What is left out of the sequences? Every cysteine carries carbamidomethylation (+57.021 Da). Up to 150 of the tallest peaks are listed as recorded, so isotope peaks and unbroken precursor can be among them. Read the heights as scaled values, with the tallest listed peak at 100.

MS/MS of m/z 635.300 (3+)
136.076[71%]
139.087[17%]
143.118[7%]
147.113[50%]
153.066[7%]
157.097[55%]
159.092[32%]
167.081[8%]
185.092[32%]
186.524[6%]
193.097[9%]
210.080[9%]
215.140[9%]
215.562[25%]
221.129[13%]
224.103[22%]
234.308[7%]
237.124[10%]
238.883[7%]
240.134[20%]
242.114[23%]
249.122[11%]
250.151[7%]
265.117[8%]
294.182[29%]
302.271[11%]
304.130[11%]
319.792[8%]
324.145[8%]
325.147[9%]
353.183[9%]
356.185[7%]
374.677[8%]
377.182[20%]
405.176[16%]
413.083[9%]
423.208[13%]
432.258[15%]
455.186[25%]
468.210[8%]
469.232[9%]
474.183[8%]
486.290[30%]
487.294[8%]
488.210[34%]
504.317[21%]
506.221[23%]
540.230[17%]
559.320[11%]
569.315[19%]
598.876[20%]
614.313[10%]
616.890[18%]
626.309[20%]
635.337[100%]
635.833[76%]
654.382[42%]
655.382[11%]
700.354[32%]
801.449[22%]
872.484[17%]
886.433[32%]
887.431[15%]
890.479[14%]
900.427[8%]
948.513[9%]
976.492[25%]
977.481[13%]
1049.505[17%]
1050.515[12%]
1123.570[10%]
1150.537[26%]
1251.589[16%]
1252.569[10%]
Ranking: {"[Delta:H(2)C(2)]-ASGYTFTTYWMHWVK": "very likely, 90%"}
Modified residues: an acetaldehyde adduct on the N-terminus; Calculated monoisotopic mass: 1902.8763 Da; Cleavages seen: 12 of 14; Protein match: ScFv 6H8 protein (scFv 6H8, Q7TQM2); Location: 24-38; Measured neutral mass: 1902.878 Da; Residues the ladder does not order: A1-S2, W13-V14
Marked peaks: 136.076 is Y immonium | 147.113 is y(1) | 157.097 is a(2) | 159.092 is W immonium | 167.081 is b(2)-H2O | 185.092 is b(2) | 221.129 is TF-CO internal | 224.103 is b(3)-H2O | 237.124 is YT-CO internal | 242.114 is b(3) | 249.122 is TF internal | 265.117 is YT internal | 324.145 is HW internal | 377.182 is a(4) | 405.176 is b(4) | 423.208 is HWV internal | 432.258 is y(3) | 455.186 is WMH internal | 488.210 is b(5)-H2O | 506.221 is b(5) | 569.315 is y(4) | 626.309 is y(9) 2+ | 700.354 is y(5) | 886.433 is y(6) | 887.431 is y(6) iso1 | 1049.505 is y(7) | 1050.515 is y(7) iso1 | 1150.537 is y(8) | 1251.589 is y(9)

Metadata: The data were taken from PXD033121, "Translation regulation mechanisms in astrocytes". The analysed material came from Mus musculus. Enzyme: trypsin. Instrument = Q Exactive HF; fragmentation = HCD.